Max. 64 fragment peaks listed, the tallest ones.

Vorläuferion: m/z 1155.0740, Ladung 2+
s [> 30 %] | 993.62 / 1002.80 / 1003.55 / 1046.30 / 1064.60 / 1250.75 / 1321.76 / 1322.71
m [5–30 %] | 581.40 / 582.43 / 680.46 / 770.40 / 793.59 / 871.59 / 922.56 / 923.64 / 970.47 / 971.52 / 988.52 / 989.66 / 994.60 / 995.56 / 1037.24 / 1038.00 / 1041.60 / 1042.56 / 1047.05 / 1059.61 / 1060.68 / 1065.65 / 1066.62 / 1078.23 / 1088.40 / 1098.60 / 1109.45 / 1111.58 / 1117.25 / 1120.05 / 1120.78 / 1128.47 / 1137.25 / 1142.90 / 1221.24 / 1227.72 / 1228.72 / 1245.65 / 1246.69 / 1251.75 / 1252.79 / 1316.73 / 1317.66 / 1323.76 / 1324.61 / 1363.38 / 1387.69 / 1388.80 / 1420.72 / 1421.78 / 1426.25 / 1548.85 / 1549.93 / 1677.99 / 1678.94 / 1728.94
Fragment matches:
581.40	y5
582.43	y5 isotope
680.46	y6
793.59	y7
871.59	b8-18
922.56	y8
923.64	y8 isotope
970.47	b9-18
988.52	b9
989.66	b9 isotope
993.62	y9
994.60	y9 isotope
1002.80	y18^2
1037.24	y19-18^2
1041.60	b10-18
1042.56	b10-17
1046.30	y19^2
1059.61	b10
1064.60	y10
1065.65	y10 isotope
1227.72	b11-18
1228.72	b11-17
1245.65	b11
1246.69	b11 isotope
1250.75	y11
1251.75	y11 isotope
1316.73	b12
1317.66	b12 isotope
1321.76	y12
1322.71	y12 isotope
1387.69	b13
1388.80	b13 isotope
1420.72	y13
1421.78	y13 isotope
1548.85	y14
1549.93	y14 isotope
1677.99	y15
1678.94	y15 isotope
1728.94	b16
Sequence: AFSPTQEQVAWAAELVEAFSK
Conf.: 0.99
Mods: none; Molecular formula: C106H157N25O33; Calculated mass: 2308.1376 Da; Explained intensity: 78%; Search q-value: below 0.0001

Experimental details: This one is from Magallana gigas. The sample: material: gill mitochondria; extract: phosphoprotein-enriched mitochondrial proteins. Enzyme: trypsin. Fragments were measured at unit resolution, so match them within 0.5 m/z.